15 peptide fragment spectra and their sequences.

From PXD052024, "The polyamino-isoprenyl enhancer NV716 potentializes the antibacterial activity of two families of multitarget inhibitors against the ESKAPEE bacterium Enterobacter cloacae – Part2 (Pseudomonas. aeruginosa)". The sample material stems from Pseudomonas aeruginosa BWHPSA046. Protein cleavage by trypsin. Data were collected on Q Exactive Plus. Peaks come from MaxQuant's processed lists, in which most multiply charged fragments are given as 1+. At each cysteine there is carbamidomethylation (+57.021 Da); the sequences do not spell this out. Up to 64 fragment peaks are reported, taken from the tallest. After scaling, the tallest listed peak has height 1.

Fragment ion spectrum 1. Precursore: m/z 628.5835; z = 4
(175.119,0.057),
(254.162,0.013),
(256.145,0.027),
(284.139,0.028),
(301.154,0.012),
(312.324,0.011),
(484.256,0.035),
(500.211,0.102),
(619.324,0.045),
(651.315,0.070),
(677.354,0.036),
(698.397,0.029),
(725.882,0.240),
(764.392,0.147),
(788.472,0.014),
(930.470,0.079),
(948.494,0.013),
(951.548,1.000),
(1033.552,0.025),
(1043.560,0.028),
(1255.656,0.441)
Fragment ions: 175.119 y1, 254.162 int PR, 256.145 int PW-CO, 284.139 int PW, 484.256 y13+++, 500.211 int PWTD, 651.315 b6, 677.354 y12++, 698.397 y7, 725.882 y13++, 764.392 b7, 930.470 b9-H2O, 948.494 b9, 951.548 y9, 1043.560 b10-H2O
Interpretation: AAIEHELPSLPWTDPRPGAQVAR
Confidence in the match: very likely
Alternative assignments: n/a

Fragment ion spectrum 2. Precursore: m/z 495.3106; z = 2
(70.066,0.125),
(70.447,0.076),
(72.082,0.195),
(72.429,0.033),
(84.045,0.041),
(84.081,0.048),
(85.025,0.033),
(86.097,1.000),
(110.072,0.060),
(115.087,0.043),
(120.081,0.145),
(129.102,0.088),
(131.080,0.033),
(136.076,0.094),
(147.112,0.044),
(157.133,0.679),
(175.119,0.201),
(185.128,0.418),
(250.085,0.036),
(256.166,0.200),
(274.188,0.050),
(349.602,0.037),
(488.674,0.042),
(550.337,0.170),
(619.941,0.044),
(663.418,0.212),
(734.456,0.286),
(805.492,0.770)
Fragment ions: 72.082 immonium V, 86.097 immonium L/I, 136.076 immonium Y, 157.133 a2, 175.119 y1, 185.128 b2, 256.166 b3, 274.188 y2, 550.337 y4, 663.418 y5, 734.456 y6, 805.492 y7
Interpretation: ALAALYLVR
Confidence in the match: near certain
Alternative assignments: n/a

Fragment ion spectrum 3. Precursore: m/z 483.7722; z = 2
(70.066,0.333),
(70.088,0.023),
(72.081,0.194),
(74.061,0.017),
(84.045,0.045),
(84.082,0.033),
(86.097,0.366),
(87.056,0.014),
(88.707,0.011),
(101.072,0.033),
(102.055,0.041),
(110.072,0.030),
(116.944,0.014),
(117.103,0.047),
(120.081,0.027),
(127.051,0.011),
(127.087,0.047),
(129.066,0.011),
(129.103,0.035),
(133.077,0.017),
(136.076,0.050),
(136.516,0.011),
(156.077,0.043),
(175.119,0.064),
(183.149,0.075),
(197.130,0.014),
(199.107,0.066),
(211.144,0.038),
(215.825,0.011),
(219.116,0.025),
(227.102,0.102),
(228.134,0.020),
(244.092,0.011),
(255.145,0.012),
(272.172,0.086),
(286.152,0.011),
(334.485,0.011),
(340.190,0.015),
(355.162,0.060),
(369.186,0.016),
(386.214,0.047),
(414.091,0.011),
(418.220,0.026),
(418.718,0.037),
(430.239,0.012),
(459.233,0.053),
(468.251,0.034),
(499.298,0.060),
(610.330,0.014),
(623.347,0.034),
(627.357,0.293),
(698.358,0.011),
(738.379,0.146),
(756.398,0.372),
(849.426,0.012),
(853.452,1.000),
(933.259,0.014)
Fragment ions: 70.066 immonium P, 84.045 immonium E-H2O, 86.097 immonium L/I, 87.056 immonium N, 101.072 immonium Q, 102.055 immonium E, 175.119 y1, 183.149 a2, 199.107 int PE-CO, 211.144 b2, 227.102 int PE, 228.134 int IN, 255.145 y2-NH3, 272.172 y2, 340.190 b3, 355.162 int PEQ, 369.186 y3-NH3, 386.214 y3, 418.718 y7-NH3++, 499.298 y4, 610.330 y5-NH3, 627.357 y5, 756.398 y6, 853.452 y7
Interpretation: LPEQINPR
Confidence in the match: near certain
Alternative assignments: n/a

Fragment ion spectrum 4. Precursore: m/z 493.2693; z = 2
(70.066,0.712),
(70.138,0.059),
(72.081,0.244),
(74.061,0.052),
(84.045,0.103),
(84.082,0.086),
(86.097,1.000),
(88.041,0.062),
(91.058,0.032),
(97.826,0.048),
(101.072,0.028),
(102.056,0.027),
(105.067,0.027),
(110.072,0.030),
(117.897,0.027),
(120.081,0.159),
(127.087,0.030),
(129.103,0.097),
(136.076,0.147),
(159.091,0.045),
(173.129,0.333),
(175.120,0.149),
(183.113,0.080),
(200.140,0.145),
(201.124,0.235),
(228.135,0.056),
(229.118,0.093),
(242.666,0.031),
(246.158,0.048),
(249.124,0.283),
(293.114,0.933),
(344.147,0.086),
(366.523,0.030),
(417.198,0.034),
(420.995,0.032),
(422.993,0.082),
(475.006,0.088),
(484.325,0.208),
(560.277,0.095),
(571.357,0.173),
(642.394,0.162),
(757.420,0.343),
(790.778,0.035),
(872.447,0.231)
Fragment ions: 70.066 immonium P, 72.081 immonium V, 86.097 immonium L/I, 88.041 immonium D, 175.120 y1, 201.124 a2, 229.118 b2, 242.666 y4++, 344.147 b3, 484.325 y4, 571.357 y5, 642.394 y6, 757.420 y7, 872.447 y8
Interpretation: LDDASPVLR
Confidence in the match: near certain
Alternative assignments: n/a

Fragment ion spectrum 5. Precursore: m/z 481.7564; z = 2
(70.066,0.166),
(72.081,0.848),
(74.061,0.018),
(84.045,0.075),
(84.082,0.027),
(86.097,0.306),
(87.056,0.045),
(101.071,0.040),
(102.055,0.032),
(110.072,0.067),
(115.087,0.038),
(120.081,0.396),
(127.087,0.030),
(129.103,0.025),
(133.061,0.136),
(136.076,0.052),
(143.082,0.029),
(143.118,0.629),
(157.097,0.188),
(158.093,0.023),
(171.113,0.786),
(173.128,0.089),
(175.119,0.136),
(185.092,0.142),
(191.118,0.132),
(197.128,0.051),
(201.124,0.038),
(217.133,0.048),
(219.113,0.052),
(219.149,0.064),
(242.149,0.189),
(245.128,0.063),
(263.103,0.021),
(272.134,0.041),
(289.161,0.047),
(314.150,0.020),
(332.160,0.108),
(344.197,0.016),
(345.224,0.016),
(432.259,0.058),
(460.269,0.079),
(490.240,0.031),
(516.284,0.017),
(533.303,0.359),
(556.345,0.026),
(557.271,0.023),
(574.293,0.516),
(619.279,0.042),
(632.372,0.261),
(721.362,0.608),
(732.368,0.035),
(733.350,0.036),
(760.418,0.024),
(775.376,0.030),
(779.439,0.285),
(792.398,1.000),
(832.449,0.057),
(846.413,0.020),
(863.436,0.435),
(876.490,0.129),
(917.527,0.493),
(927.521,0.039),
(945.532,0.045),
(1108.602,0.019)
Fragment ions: 72.081 immonium V, 86.097 immonium L/I, 87.056 immonium N, 115.087 int AA-CO, 120.081 immonium F, 143.082 int AA, 143.118 a2, 158.093 y1-NH3, 171.113 b2, 175.119 y1, 191.118 int AF-CO, 219.113 int AF, 242.149 b3, 263.103 int FD, 272.134 y2-NH3, 289.161 y2, 557.271 y5-NH3, 574.293 y5, 721.362 y6, 775.376 y7-NH3, 792.398 y7, 846.413 y8-NH3, 863.436 y8
Interpretation: VAAFDGLNR
Confidence in the match: near certain
Alternative assignments: n/a

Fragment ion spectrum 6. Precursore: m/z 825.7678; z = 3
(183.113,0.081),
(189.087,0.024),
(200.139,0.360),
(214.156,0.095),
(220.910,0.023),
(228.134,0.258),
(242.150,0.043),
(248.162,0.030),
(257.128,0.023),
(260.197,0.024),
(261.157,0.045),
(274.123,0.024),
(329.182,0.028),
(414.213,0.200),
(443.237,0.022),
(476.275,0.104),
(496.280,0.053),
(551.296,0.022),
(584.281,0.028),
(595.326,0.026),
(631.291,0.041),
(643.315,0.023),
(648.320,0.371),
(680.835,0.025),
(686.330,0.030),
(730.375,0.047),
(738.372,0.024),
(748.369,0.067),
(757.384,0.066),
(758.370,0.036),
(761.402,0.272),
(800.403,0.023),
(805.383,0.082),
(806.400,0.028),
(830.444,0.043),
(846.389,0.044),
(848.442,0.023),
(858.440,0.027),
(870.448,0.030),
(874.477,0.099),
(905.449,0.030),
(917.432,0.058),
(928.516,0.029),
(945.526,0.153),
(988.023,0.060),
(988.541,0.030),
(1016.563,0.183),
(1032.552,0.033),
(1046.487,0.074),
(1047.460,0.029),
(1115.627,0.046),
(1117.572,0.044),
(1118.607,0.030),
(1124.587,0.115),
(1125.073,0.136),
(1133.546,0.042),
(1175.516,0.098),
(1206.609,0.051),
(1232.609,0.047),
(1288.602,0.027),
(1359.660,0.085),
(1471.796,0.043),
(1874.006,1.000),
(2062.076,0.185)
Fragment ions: 189.087 int ST, 200.139 a2, 228.134 b2, 242.150 int VAA, 260.197 y2, 414.213 b3, 476.275 y4, 584.281 b5-H2O, 648.320 y6, 680.835 b13++, 730.375 b14++, 757.384 b15-NH3++, 761.402 y7, 874.477 y8, 945.526 y9, 988.023 y20++, 1016.563 y10, 1115.627 y11, 1124.587 y22++, 1471.796 y15, 1874.006 y19, 2062.076 y21
Interpretation: NLWSTPPAHGAEVVAAILGDSELK
Confidence in the match: near certain
Alternative assignments: n/a

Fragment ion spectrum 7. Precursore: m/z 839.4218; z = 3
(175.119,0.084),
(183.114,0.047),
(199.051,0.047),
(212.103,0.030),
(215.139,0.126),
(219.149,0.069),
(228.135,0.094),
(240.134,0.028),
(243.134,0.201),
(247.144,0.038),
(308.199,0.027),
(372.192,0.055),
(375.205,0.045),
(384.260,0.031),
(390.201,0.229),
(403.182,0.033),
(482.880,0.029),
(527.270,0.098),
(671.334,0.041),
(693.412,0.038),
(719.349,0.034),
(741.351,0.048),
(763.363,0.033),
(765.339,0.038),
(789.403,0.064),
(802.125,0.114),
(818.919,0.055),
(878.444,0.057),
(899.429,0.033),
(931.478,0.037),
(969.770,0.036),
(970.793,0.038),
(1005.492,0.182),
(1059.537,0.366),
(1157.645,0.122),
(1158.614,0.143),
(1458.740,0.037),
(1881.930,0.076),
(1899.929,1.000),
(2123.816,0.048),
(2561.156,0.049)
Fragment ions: 175.119 y1, 215.139 a2, 219.149 int FV-CO, 228.135 int VQ, 240.134 int PAA, 243.134 b2, 247.144 int FV, 372.192 b3-H2O, 375.205 int FVQ, 390.201 b3, 527.270 y4, 789.403 y6, 931.478 y8, 1005.492 y21-H2O++, 1059.537 y10, 1158.614 y11, 1458.740 y15, 1881.930 y20-H2O, 1899.929 y20
Interpretation: ELFVQPAASDAGTAVGAAAYVSHQR
Confidence in the match: very likely
Alternative assignments: n/a

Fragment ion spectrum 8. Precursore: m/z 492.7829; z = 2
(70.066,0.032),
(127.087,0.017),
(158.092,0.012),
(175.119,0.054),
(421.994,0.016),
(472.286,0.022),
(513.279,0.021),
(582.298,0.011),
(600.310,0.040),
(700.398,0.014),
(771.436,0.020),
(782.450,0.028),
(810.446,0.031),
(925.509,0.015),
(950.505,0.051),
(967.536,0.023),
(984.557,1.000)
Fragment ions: 70.066 immonium P, 158.092 y1-NH3, 175.119 y1, 582.298 b6-H2O, 600.310 b6, 771.436 y7, 782.450 a8, 810.446 b8, 984.557 p
Interpretation: RGSGLEPLR
Confidence in the match: very likely
Alternative assignments: n/a

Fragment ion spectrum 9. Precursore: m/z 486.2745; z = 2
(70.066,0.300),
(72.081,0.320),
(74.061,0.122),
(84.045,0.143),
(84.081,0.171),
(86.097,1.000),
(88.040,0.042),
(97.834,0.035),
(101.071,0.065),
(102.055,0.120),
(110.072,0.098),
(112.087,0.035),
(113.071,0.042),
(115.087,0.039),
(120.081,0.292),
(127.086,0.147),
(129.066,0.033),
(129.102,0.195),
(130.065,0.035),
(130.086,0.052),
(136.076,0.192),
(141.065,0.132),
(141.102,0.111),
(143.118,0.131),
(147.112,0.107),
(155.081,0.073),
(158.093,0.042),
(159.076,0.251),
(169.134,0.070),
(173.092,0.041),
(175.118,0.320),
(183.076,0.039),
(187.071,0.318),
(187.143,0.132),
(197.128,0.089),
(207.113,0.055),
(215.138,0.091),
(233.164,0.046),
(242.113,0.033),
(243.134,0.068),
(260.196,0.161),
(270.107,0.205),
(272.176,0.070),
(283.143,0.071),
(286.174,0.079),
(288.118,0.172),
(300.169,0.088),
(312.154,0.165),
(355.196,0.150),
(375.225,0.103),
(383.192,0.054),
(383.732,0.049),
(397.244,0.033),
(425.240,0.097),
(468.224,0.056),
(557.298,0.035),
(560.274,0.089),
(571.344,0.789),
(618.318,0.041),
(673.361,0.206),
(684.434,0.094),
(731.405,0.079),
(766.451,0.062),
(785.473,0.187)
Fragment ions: 70.066 immonium P, 72.081 immonium V, 74.061 immonium T, 84.045 immonium E-H2O, 84.081 immonium K-NH3, 86.097 immonium L/I, 88.040 immonium D, 102.055 immonium E, 129.102 y1-H2O, 130.086 y1-NH3, 147.112 y1, 159.076 a2, 169.134 int PV-CO, 187.071 b2, 187.143 int TL-CO, 197.128 int PV, 215.138 int TL, 260.196 y2, 270.107 b3-H2O, 286.174 y5++, 288.118 b3, 312.154 int PVD, 375.225 y3, 383.192 b4-H2O, 425.240 int LPVD, 571.344 y5, 785.473 y7
Interpretation: GETLPVDLK
Confidence in the match: near certain
Alternative assignments: n/a

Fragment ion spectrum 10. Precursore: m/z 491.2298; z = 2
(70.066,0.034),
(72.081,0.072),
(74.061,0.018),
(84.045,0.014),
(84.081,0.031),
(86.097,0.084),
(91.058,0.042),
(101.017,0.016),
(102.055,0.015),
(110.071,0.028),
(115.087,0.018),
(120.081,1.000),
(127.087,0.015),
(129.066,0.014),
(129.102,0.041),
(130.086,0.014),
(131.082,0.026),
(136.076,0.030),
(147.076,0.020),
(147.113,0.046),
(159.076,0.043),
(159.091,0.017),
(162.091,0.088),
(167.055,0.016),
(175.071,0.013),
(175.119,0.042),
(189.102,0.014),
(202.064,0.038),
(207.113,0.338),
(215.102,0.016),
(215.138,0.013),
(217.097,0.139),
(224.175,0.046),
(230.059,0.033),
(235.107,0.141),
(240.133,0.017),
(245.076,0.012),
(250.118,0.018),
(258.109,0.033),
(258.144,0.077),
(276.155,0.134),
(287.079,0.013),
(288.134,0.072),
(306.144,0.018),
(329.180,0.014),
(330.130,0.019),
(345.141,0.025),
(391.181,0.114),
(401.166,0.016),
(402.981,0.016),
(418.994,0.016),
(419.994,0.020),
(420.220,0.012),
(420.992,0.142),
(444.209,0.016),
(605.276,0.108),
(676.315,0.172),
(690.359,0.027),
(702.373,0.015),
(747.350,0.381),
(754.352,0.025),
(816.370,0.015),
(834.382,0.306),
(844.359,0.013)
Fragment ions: 72.081 immonium V, 84.045 immonium E-H2O, 84.081 immonium K-NH3, 102.055 immonium E, 120.081 immonium F, 129.102 y1-H2O, 130.086 y1-NH3, 131.082 int SA-CO, 147.113 y1, 159.076 int SA, 207.113 a2, 215.102 int DV, 217.097 b2-H2O, 235.107 b2, 245.076 int DE, 258.109 int AAD, 258.144 y2-H2O, 276.155 y2, 288.134 b3-H2O, 306.144 b3, 330.130 int DVD, 345.141 int SAAD, 391.181 y3, 401.166 int ADVD, 605.276 y5, 676.315 y6, 747.350 y7, 816.370 y8-H2O, 834.382 y8
Interpretation: FSAADVDEK
Confidence in the match: near certain
Alternative assignments: n/a

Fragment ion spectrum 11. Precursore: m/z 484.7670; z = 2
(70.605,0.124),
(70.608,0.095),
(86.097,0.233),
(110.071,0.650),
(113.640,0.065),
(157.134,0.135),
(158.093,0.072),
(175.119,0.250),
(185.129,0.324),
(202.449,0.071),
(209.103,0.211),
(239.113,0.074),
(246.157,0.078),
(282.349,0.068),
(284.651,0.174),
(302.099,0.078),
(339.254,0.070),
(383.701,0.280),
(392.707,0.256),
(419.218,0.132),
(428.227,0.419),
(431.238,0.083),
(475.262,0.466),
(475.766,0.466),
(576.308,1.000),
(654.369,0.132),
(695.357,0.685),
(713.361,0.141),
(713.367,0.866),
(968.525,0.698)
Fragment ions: 86.097 immonium L/I, 110.071 immonium H, 157.134 a2, 158.093 y1-NH3, 175.119 y1, 185.129 b2, 209.103 int AH, 239.113 int HT, 246.157 y2, 383.701 y8-H2O++, 392.707 y8++, 419.218 y9-H2O++, 428.227 y9++, 475.262 y5, 475.766 p-H2O++, 576.308 y6, 695.357 y7-H2O, 713.367 y7, 968.525 p
Interpretation: LAAHTSAAAR
Confidence in the match: near certain
Alternative assignments: n/a

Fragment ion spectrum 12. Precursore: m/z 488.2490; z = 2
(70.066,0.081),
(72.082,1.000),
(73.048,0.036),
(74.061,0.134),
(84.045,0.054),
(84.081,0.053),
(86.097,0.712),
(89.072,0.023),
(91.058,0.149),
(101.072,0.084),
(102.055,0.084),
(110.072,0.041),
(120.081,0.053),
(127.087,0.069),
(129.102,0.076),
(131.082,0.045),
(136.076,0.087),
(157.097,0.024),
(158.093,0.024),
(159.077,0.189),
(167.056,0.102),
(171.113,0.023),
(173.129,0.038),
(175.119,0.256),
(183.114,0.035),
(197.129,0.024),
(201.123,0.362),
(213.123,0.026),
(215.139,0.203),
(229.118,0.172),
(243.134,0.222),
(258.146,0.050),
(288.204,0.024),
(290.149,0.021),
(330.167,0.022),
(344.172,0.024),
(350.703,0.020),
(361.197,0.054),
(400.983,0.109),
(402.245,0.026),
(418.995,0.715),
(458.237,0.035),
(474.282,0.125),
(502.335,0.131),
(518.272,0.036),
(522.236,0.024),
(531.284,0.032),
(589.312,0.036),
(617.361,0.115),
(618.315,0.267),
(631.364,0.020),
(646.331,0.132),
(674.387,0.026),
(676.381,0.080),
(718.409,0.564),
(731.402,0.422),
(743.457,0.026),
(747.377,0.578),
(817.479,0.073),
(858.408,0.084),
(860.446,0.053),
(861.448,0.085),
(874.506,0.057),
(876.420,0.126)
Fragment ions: 72.082 immonium V, 74.061 immonium T, 84.045 immonium E-H2O, 86.097 immonium L/I, 102.055 immonium E, 131.082 int TG-CO, 158.093 y1-NH3, 159.077 int TG, 175.119 y1, 201.123 a2, 229.118 b2, 330.167 b3, 344.172 y2-NH3, 361.197 y2, 474.282 y3, 589.312 y4, 646.331 y5, 747.377 y6, 858.408 y7-H2O, 876.420 y7
Interpretation: VETGDIWR
Confidence in the match: near certain
Alternative assignments: n/a

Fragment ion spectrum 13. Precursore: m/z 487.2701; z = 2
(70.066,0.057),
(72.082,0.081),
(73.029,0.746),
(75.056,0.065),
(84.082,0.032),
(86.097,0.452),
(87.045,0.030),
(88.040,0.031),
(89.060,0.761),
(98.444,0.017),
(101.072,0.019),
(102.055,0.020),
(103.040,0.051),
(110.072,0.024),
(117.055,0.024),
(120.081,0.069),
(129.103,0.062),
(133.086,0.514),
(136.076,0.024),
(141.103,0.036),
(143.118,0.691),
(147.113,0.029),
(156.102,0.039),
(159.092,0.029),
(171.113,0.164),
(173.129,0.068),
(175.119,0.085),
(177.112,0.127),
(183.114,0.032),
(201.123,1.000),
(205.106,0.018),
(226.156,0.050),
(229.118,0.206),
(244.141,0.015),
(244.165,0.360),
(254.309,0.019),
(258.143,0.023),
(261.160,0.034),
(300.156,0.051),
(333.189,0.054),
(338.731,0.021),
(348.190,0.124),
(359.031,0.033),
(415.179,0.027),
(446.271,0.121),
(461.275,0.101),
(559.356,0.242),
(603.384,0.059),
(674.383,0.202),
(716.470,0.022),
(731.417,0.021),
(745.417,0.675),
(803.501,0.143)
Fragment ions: 86.097 immonium L/I, 88.040 a1, 175.119 y1, 201.123 a2, 229.118 b2, 300.156 b3, 333.189 y3, 415.179 b4, 446.271 y4, 559.356 y5, 674.383 y6, 745.417 y7
Interpretation: DIADLLSAR
Confidence in the match: near certain
Alternative assignments: n/a

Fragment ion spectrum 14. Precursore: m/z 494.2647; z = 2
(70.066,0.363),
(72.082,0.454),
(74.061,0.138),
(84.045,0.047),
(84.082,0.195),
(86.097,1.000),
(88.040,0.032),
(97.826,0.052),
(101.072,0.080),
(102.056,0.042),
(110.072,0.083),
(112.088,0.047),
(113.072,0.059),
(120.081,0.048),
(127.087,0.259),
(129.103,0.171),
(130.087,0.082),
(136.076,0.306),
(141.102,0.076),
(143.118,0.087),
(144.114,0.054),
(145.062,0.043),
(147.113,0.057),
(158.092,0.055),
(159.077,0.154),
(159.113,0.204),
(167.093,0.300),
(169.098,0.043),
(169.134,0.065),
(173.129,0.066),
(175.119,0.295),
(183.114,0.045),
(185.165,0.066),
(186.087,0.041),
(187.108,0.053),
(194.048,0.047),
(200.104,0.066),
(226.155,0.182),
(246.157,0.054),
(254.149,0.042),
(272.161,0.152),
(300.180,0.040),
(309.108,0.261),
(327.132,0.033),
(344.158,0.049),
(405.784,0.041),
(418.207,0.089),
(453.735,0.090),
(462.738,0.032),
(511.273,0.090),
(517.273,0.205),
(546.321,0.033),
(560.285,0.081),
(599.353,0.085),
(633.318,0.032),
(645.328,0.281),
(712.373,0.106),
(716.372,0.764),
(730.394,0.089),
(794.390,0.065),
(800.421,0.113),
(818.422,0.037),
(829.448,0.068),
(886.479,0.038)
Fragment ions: 72.082 immonium V, 74.061 a1, 84.045 immonium E-H2O, 86.097 immonium L/I, 101.072 immonium Q, 102.056 immonium E, 112.088 immonium R-NH3, 158.092 y1-NH3, 159.077 b2, 175.119 y1, 200.104 int AQ, 254.149 b3-H2O, 272.161 b3, 418.207 y3, 517.273 y4, 645.328 y5, 716.372 y6, 829.448 y7, 886.479 y8
Interpretation: TGLAQVNER
Confidence in the match: near certain
Alternative assignments: n/a

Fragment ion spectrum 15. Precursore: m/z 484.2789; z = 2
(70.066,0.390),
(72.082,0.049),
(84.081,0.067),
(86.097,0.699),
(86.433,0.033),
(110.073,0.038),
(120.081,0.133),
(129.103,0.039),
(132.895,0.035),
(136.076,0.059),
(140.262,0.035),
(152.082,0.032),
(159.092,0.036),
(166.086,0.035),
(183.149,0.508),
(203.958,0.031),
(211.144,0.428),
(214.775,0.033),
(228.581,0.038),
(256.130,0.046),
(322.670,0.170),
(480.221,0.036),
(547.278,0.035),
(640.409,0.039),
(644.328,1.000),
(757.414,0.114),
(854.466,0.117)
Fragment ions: 70.066 immonium P, 86.097 immonium L/I, 159.092 immonium W, 183.149 a2, 211.144 b2, 322.670 y4++, 547.278 y3, 644.328 y4, 757.414 y5, 854.466 y6
Interpretation: LPLPWWR
Confidence in the match: near certain
Alternative assignments: n/a